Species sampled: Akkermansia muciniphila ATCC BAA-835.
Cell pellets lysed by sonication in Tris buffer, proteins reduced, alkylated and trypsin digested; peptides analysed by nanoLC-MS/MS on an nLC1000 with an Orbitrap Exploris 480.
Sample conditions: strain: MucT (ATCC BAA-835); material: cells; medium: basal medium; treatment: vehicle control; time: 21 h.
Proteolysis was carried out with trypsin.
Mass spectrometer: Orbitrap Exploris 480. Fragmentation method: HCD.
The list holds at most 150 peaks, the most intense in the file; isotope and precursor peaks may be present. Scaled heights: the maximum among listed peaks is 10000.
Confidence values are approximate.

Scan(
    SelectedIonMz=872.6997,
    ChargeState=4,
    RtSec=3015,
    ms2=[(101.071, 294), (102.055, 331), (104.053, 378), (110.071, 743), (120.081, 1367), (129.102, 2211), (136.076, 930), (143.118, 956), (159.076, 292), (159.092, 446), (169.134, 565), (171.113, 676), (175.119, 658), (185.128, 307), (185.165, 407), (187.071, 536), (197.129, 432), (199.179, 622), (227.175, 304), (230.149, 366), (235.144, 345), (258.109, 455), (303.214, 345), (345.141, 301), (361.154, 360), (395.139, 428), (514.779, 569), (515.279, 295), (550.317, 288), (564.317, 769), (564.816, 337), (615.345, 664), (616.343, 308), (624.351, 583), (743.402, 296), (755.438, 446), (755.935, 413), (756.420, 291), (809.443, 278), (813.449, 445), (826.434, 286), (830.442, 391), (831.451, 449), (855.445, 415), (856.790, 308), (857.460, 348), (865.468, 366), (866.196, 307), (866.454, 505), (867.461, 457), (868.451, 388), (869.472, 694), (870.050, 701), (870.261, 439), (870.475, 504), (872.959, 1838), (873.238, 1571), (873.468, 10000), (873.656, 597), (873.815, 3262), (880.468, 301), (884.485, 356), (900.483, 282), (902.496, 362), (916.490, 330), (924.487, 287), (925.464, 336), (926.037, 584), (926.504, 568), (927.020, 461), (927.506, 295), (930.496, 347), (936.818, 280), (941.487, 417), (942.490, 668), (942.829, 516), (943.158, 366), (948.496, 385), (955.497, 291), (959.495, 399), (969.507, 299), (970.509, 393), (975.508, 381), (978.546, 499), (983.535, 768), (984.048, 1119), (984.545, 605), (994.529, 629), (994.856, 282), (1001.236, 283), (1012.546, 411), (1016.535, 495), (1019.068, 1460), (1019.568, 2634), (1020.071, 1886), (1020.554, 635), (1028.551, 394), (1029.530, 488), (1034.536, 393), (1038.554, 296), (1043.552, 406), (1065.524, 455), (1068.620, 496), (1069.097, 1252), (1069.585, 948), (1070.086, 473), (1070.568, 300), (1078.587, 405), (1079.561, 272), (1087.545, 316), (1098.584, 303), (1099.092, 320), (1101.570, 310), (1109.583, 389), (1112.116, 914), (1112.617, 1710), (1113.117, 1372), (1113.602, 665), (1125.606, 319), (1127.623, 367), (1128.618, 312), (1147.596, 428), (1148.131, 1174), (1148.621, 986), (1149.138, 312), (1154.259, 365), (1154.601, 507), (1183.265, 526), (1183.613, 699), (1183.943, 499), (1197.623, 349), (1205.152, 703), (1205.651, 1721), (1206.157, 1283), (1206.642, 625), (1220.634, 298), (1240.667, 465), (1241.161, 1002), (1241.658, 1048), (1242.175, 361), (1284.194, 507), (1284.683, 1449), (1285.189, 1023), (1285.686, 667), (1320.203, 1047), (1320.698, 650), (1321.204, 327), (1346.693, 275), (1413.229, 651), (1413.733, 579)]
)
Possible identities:
#1 GICSFGVGEASADASVADILDQVRHSPLFLEKR [90%]
PTMs: none
Molecular formula: C152H243N43O49S
Calculated mass: 3486.7566 Da
Precursor mass error: +3.8 ppm
Intensity explained: 24%
Bond coverage: 11 of 32
Source protein: Tubulin/FtsZ GTPase (Amuc_0152, B2ULV2)
Organism: Akkermansia muciniphila
Precursor neutral mass: 3486.770 Da
Order taken from the database: G1-I2, C3-S4, F5-A10, D13-A14, S15-V16, A17-D18, I19-D21, Q22-E31
Labelled peaks:
* 101.071 = imm(Q)
* 102.055 = imm(E)
* 110.071 = imm(H)
* 120.081 = imm(F)
* 143.118 = a2
* 171.113 = b2
* 175.119 = y1
* 303.214 = y2
* 361.154 = b4
* 755.438 = y12++
* 755.935 = y12++ 13C
* 926.037 = y15++
* 1019.068 = y17++
* 1019.568 = y17++ 13C
* 1020.071 = y17++ 13C2
* 1112.116 = y19++
* 1112.617 = y19++ 13C
* 1113.117 = y19++ 13C2
* 1205.152 = y21++
* 1205.651 = y21++ 13C
* 1206.157 = y21++ 13C2
* 1240.667 = y22++
* 1241.161 = y22++ 13C
* 1241.658 = y22++ 13C2
* 1284.194 = y23++